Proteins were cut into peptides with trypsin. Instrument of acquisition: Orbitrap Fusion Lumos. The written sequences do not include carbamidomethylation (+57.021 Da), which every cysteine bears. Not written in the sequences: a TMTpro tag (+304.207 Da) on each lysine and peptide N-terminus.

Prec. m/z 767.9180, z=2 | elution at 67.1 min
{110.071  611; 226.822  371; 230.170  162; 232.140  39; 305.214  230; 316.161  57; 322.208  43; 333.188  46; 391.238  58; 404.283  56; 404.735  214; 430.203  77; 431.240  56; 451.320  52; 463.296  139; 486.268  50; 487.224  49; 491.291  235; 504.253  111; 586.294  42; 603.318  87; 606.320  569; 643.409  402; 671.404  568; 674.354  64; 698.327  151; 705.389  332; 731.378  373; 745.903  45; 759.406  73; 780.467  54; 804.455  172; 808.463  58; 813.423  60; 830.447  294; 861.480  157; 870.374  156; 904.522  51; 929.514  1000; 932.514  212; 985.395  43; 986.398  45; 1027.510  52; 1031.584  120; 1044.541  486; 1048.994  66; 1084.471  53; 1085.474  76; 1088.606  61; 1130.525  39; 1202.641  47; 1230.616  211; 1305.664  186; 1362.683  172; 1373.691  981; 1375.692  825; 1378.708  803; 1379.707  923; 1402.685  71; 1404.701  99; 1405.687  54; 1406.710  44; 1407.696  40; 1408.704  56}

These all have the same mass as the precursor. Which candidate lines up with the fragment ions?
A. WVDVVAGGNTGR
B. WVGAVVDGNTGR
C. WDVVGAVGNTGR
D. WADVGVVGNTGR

C - WDVVGAVGNTGR.

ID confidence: 0.99
Annotation:
- y2, 232.140
- whole tag, 305.214
- y3-NH3, 316.161
- y3, 333.188
- y4-NH3, 430.203
- a1, 463.296
- y5-NH3, 487.224
- b1, 491.291
- y5, 504.253
- y6-NH3, 586.294
- y6, 603.318
- b2, 606.320
- y7, 674.354
- b3, 705.389
- y8, 731.378
- parent-NH3 2+, 759.406
- b4, 804.455
- y9-NH3, 813.423
- y9, 830.447
- b5, 861.480
- a6, 904.522
- y10, 929.514
- b6, 932.514
- y11-NH3, 1027.510
- b7, 1031.584
- y11, 1044.541
- b8, 1088.606
- b9, 1202.641